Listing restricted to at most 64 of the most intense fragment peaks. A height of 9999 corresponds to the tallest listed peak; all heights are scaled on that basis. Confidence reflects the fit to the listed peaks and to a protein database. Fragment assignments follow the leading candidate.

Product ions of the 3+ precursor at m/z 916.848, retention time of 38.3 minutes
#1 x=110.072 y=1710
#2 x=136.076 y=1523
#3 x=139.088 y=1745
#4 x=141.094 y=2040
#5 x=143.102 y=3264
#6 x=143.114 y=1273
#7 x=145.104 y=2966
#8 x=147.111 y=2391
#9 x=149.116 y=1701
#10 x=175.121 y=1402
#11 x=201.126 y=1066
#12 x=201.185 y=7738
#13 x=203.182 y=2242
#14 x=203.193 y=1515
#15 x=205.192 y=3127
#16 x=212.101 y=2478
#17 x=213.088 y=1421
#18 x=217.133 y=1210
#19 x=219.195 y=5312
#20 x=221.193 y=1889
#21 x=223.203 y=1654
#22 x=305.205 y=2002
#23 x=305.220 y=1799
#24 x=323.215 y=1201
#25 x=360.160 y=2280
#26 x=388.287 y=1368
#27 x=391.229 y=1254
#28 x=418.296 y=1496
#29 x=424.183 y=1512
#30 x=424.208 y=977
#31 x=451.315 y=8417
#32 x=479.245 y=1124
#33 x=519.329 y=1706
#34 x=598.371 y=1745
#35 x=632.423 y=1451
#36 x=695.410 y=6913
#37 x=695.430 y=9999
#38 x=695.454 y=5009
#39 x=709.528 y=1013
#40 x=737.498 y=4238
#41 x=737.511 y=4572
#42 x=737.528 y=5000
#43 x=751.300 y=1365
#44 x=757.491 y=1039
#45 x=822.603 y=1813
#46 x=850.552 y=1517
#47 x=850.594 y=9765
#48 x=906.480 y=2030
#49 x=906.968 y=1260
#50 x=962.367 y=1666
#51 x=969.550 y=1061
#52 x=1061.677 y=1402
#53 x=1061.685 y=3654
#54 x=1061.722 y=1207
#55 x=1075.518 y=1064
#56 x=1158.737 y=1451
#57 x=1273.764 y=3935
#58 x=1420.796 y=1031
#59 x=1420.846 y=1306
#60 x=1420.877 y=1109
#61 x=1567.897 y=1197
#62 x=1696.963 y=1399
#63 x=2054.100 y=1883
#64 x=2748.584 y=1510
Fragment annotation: 451.315 [y1 +K(itraq8)], 598.371 [y2 +F], 695.430 [y3 +P], 737.511 [b1 +(itraq8)-K(itraq8)], 850.594 [b2 +I], 1061.685 [b4 +PN], 1158.737 [b5 +P], 1273.764 [b6 +D], 1420.846 [b7 +F], 1567.897 [b8 +F], 1696.963 [b9 +E], 906.480 [b10²⁺ +D], 2054.100 [b12 +LE], 709.528 [a1], 822.603 [a2], 424.183 [int(FFE)]
Putative IDs:
1. (itraq8)-K(itraq8)IPNPDFFEDLEPFK(itraq8), probability 0.99
Modifications: an iTRAQ 8-plex tag on the N-terminus, an iTRAQ 8-plex tag on K1 and an iTRAQ 8-plex tag on K15 | Calculated monoisotopic mass: 2747.5302 Da | Cleavages seen: 12 of 14 | Observed mass: 2747.522 Da

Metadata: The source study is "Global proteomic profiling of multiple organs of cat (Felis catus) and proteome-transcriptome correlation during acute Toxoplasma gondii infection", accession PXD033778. Source organism: Felis catus. Sample conditions: time: 7 days post-infection. The proteins underwent trypsin digestion. Run on TripleTOF 5600.